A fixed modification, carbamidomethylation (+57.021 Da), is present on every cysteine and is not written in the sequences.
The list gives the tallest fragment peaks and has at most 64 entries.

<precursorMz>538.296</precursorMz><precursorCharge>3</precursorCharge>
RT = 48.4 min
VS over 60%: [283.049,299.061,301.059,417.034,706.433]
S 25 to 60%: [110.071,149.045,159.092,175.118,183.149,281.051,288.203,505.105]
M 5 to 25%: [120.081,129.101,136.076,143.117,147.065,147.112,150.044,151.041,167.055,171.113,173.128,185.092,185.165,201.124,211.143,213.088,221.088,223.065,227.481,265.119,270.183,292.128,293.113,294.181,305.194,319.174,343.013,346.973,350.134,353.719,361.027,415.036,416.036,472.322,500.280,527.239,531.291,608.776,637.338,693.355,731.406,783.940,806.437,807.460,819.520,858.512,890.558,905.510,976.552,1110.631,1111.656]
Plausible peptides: {"EKNKHGLFWANIR": 0.90}
PTMs: none
Elemental formula: C74H113N23O18
Theoretical neutral mass: 1611.8634 Da
Share of listed intensity explained: 20%
Cleavages seen: 5 of 12
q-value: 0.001
Protein match: Toll-like receptor (TLR6, F1MV95)
Neutral mass: 1611.866 Da
Fragment ions:
175.12 → y1
288.20 → y2
806.44 → y6
976.55 → y8
500.28 → b4
637.34 → b5
319.17 → b5++
807.46 → b7
110.07 → immonium H
120.08 → immonium F
159.09 → immonium W

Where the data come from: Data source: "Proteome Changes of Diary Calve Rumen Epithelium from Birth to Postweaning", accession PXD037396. The biological source of the sample is Bos taurus. Conditions of this sample: strain: Holstein; material: rumen epithelium. Cleavage enzyme: trypsin. The measurements used Q Exactive HF as the mass spectrometer and HCD for fragmentation.